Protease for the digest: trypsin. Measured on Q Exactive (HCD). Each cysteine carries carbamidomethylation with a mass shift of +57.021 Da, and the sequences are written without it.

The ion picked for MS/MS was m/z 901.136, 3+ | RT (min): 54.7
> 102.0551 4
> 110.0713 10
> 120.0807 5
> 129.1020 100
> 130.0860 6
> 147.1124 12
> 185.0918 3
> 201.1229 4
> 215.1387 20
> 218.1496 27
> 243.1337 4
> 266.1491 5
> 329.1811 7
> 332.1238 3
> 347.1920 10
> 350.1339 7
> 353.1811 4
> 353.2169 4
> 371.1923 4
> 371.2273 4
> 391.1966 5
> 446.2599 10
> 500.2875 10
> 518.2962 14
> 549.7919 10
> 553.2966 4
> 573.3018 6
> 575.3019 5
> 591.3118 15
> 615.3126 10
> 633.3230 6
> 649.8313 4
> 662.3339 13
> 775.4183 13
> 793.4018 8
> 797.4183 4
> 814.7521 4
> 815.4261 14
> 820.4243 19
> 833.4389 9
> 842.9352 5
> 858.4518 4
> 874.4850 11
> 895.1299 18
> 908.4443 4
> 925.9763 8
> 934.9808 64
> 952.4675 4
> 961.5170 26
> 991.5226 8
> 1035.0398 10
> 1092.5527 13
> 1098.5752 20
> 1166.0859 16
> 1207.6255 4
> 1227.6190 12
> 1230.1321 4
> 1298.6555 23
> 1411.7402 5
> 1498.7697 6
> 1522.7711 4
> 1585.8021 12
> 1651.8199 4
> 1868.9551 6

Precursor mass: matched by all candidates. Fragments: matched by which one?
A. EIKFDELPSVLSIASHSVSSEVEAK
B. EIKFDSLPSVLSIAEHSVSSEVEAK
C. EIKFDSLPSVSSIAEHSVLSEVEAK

Candidate C. Match counts for b and y ions: 15 for A, 22 for B and 31 for C.

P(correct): 99%
Assigned peaks:
102.0551: a1
110.0713: immonium H
120.0807: immonium F
129.1020: y1-H2O
130.0860: y1-NH3
147.1124: y1
185.0918: internal-PS
201.1229: y2-NH3
215.1387: a2
218.1496: y2
243.1337: b2
329.1811: y3-H2O
332.1238: internal-FDS-H2O
347.1920: y3
350.1339: internal-FDS
353.2169: b3-H2O
371.1923: internal-PSVS
371.2273: b3
391.1966: internal-KFD
446.2599: y4
500.2875: b4-H2O
518.2962: b4
549.7919: y10++
575.3019: y5
615.3126: b5-H2O
633.3230: b5
649.8313: y12++
662.3339: y6
775.4183: y7
793.4018: y15++
815.4261: b7-H2O
820.4243: y23+++
833.4389: b7
842.9352: y16++
874.4850: y8
895.1299: precursor-H2O+++
925.9763: y18-H2O++
934.9808: y18++
961.5170: y9
991.5226: y19++
1035.0398: y20++
1092.5527: y21++
1098.5752: y10
1166.0859: y22++
1227.6190: y11
1230.1321: y23++
1298.6555: y12
1411.7402: y13
1498.7697: y14
1585.8021: y15
1868.9551: y18